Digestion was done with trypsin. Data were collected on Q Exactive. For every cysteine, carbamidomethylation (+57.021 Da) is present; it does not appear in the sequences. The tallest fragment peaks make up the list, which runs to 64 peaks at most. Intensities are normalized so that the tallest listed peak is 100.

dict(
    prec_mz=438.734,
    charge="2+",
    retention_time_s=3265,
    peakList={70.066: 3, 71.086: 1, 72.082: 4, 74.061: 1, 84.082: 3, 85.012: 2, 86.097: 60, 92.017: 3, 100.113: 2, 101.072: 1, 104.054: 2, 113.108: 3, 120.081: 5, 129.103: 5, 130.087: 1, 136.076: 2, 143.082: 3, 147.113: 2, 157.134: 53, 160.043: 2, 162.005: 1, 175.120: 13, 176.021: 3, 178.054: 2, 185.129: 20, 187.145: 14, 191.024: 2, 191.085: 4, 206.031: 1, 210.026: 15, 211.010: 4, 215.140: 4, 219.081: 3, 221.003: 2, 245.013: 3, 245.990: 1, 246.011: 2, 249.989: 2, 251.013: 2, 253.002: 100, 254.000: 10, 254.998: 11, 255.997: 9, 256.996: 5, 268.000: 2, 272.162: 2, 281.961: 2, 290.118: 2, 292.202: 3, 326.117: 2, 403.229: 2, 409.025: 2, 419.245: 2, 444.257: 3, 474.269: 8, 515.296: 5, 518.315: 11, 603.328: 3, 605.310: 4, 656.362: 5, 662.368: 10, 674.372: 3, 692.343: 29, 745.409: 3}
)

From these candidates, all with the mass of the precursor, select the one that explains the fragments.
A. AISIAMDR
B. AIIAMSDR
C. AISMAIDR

C
Ion types: b and y; matched: 5 for A, 3 for B and 7 for C.

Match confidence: 98%
Assigned peaks: 175.120 y1 | 403.229 y3 | 474.269 y4 | 605.310 y5 | 692.343 y6 | 185.129 b2 | 272.162 b3 | 157.134 a2 | 290.118 int. SMA | 86.097 L/I immonium | 104.054 M immonium